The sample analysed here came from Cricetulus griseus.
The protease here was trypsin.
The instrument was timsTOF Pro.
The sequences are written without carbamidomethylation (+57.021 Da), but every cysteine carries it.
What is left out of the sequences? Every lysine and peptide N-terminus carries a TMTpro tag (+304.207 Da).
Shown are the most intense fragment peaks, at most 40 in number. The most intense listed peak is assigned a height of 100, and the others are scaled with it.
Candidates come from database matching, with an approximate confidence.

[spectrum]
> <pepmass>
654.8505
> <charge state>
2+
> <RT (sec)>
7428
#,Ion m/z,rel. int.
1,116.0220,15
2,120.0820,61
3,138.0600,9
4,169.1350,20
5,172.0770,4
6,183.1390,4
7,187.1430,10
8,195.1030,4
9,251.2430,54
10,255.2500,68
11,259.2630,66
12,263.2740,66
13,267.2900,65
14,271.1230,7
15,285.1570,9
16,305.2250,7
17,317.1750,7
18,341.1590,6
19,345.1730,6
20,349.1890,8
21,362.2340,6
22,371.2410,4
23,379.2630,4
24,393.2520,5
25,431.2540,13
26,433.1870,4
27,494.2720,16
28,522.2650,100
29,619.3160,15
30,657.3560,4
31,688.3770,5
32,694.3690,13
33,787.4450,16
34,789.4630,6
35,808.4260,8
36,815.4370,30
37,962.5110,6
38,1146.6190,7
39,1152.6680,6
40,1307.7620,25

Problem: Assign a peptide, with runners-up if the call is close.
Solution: GCPPVFNTL
Certainty: confident

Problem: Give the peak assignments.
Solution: 522.2650 is b2, 120.0820 is F immonium, 815.4370 is b5, 787.4450 is a5, 494.2720 is a2, 619.3160 is b3, 362.2340 is b1, 962.5110 is b6

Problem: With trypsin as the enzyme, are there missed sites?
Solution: No.

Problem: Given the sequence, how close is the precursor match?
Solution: Compared with the calculated m/z (654.8507), the error amounts to -0.3 ppm.